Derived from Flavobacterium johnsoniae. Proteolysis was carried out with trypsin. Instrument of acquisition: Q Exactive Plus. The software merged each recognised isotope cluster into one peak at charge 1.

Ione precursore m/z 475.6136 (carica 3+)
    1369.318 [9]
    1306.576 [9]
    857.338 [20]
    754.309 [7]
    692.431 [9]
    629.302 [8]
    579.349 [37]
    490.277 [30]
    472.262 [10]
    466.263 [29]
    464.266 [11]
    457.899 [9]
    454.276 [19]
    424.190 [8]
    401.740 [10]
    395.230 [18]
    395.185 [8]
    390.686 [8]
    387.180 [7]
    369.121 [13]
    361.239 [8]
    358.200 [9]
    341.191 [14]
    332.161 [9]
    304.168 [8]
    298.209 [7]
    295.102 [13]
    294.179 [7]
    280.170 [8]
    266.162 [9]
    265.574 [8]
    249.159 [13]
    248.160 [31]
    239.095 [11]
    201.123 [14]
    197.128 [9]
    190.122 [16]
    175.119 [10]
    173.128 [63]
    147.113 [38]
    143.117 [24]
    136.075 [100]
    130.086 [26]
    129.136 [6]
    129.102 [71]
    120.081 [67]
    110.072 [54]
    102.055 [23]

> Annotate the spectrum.
mz,ion
102.055,immonium E
110.072,immonium H
120.081,immonium F
129.102,y1-H2O
130.086,y1-NH3
147.113,y1
248.160,y2
266.162,b2
298.209,IIA internal
358.200,b6-H2O++
361.239,b3-H2O
395.230,y3
401.740,y7-H2O++
466.263,y4
579.349,y5
692.431,y6

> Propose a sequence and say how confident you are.
HKLPEQIIAFTK, secure, 99%

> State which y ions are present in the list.
y1, y2, y3, y4, y5 and y6.

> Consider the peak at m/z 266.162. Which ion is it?
The ion b2 gives the peak at m/z 266.162; it corresponds to the first 2 residues (HK), charge 1+.